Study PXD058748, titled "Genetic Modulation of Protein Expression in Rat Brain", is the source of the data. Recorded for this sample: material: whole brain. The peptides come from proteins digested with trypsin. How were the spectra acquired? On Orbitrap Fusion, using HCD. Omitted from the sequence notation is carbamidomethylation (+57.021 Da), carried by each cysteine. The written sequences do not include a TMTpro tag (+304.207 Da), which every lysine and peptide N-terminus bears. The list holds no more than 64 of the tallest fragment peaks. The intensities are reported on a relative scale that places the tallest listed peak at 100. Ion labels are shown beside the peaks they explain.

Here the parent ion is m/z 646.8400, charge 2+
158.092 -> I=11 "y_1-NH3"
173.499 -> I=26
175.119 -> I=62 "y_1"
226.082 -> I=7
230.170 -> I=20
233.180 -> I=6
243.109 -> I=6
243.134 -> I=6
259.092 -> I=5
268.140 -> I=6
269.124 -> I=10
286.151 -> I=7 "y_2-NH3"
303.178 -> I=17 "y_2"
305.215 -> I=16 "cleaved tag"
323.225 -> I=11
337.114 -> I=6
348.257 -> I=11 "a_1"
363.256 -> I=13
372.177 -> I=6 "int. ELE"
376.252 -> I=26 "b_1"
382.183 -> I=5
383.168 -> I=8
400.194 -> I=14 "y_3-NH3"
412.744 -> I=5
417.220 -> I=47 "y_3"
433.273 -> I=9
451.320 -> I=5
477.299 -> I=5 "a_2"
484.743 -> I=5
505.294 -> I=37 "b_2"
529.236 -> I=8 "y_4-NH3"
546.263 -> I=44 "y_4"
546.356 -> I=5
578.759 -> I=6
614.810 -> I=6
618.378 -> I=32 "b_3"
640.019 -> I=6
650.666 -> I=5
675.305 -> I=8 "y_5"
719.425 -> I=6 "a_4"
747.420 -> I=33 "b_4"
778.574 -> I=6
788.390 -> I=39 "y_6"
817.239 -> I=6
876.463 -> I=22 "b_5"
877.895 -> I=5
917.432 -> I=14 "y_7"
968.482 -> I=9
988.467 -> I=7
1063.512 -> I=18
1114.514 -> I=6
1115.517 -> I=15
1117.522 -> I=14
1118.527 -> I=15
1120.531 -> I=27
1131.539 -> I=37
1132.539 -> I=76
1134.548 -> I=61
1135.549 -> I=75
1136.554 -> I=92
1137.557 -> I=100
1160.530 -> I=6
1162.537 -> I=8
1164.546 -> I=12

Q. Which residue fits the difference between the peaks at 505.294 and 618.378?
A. Gap of 113.084 observed, consistent with residue mass 113.084 for leucine or isoleucine (L/I).

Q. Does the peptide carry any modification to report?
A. None to report.

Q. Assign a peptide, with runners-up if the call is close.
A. AELEENQR (confident, 99%)

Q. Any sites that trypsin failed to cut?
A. Zero.

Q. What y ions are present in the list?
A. y1, y2, y3, y4, y5, y6 and y7.

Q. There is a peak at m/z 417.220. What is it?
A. m/z 417.220, ion y_3, the last 3 residues (NQR), charge 1+.